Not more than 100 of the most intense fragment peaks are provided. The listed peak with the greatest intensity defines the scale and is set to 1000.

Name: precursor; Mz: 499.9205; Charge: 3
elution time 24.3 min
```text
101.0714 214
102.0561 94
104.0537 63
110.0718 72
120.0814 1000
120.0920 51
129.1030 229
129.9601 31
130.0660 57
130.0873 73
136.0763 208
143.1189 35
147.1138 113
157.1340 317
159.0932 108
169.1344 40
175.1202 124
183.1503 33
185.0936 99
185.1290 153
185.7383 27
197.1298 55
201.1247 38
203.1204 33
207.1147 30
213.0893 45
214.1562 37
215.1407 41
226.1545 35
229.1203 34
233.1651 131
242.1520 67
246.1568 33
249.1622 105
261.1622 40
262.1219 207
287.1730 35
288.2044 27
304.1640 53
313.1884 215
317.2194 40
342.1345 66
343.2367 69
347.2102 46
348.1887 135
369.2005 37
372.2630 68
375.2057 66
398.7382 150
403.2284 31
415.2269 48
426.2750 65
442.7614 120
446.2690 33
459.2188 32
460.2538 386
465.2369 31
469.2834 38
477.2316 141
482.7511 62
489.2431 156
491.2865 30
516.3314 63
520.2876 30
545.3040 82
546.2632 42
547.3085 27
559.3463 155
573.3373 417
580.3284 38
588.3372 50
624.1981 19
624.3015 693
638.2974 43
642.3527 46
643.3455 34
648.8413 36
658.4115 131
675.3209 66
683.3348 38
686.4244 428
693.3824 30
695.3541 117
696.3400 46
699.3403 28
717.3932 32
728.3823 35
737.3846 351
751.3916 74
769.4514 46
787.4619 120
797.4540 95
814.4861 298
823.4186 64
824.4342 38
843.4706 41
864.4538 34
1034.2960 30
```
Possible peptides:
#1 FRYLDQWNEAR 0.90
Modifications: none | Formula: C68H96N20O19 | Monoisotopic mass: 1496.7161 Da | Precursor mass error: +15.7 ppm | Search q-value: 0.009 | Protein match: DegT/DnrJ/EryC1/StrS aminotransferase family (DEACI_0259, A0A8S0VVJ4) | Precursor neutral mass: 1496.740 Da | Residues whose order the peaks leave open: F1-L4
Assignments: 175.1202 y1, 246.1568 y2, 375.2057 y3, 489.2431 y4, 675.3209 y5, 580.3284 b4, 695.3541 b5, 823.4186 b6, 101.0714 Q immonium, 102.0561 E immonium, 120.0814 F immonium, 136.0763 Y immonium, 159.0932 W immonium
Further peaks fit a co-eluting peptide: ALQILGVER [z=2] - 185.1290 b2, 304.1640 y2, 313.1884 b3, 426.2750 b4, 460.2538 y4, 573.3373 y5, 686.4244 y6, 814.4861 y7

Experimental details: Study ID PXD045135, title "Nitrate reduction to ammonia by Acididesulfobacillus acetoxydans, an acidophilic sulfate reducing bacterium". The sample derives from Acididesulfobacillus acetoxydans. Acididesulfobacillus acetoxydans, an acidophilic sulfate reducer, was grown with nitrate or sulfate as electron acceptor to find enzymes of dissimilatory nitrate reduction to ammonium. Comparative proteomics of four biological replicates per condition was performed. Recorded for this sample: strain: DSM 29876; material: cells; medium: anoxic basal medium with glycerol and yeast extract; time: mid-exponential phase; treatment: nitrate as electron acceptor (20 mM nitrate). Protease for the digest: trypsin. Setup: Orbitrap Exploris 480, HCD.